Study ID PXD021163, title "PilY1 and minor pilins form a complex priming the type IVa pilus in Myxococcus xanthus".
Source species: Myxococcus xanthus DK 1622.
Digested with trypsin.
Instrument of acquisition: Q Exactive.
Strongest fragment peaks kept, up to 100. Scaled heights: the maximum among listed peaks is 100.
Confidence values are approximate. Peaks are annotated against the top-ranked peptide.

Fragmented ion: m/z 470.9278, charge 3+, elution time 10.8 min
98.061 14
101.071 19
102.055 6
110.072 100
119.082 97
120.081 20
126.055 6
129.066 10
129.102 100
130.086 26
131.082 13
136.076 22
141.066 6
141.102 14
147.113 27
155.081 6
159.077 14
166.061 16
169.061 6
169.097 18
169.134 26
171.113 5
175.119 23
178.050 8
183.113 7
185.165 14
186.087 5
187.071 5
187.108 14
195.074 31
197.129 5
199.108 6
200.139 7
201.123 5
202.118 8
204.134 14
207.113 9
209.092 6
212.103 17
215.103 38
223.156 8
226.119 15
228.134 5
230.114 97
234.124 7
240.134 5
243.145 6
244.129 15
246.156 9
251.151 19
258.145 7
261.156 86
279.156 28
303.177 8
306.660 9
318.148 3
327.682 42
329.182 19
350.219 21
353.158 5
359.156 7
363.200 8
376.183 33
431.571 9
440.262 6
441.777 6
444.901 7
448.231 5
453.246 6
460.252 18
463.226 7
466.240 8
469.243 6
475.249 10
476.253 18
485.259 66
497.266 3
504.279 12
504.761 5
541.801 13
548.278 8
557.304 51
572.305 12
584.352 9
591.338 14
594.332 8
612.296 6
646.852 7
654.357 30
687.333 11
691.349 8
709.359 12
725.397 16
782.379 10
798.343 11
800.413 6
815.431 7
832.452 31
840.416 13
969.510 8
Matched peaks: 147.113 y1+, 261.156 y2+, 131.082 y2++, 376.183 y3+, 504.279 y4+, 832.452 y8+, 969.510 y9+, 485.259 y9++, 541.801 y10++, 591.338 y11++, 230.114 b2+, 329.182 b3+, 129.102 y1-H2O+, 130.086 y1-NH3+, 243.145 y2-H2O+, 244.129 y2-NH3+, 359.156 y3-NH3+, 815.431 y8-NH3+, 476.253 y9-H2O++, 646.852 y12-NH3++, 212.103 b2-H2O+, 202.118 a2+, 350.219 internal VIH, 353.158 internal HGGT, 101.071 Imm-Q, 110.072 Imm-H
Peptide call: TQVIHGGTLKN[Deamidated]NK, very strong
PTMs: deamidation on N11; Formula: C60H103N19O20; Calculated monoisotopic mass: 1409.7627 Da; Error: -0.8 ppm; Intensity explained: 44%; Cleavages seen: 8 of 12; Protein: Pyruvate kinase (pyk, Q1CYU9); Residues: 144-156; Precursor neutral mass: 1409.762 Da; Residues the ladder does not order: T1-Q2, G6-L9